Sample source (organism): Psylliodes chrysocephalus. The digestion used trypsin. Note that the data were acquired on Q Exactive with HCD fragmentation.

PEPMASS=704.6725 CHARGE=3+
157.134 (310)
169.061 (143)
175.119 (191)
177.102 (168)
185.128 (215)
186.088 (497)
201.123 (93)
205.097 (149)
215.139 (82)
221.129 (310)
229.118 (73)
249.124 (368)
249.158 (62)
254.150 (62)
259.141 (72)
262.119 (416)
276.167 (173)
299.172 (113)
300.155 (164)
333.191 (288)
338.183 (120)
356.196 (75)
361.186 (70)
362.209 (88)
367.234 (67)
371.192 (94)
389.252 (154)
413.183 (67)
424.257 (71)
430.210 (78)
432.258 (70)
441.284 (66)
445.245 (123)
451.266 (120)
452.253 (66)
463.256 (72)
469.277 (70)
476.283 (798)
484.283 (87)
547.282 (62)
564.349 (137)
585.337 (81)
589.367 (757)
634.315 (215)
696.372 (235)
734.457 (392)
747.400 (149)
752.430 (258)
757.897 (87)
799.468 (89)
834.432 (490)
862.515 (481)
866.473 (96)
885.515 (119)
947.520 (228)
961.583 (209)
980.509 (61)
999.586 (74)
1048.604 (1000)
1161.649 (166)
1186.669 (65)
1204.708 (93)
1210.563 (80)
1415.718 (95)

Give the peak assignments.
175.12 = y1 +R | 276.17 = y2 +T | 389.25 = y3 +I | 476.28 = y4 +S | 589.37 = y5 +L | 752.43 = y6 +Y | 866.47 = y7 +N | 980.51 = y8 +N | 1210.56 = y10 +DD | 186.09 = b2 +GQ | 299.17 = b3 +L | 356.20 = b4 +G | 469.28 = b5 +L | 259.14 = y2-17 | 169.06 = b2-17 | 338.18 = b4-18 | 451.27 = b5-18 | 452.25 = b5-17 | 441.28 = a5

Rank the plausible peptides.
1. GQLGLGDNFDDNNYLSITR: very strong, 99%
Probable second peptide in the scan: ALADLIVNDGESLTLTTHVK (3+, m/z 704.05): 185.13 = b2 | 371.19 = b4 | 585.34 = y5 | 799.47 = y7 | 999.59 = y9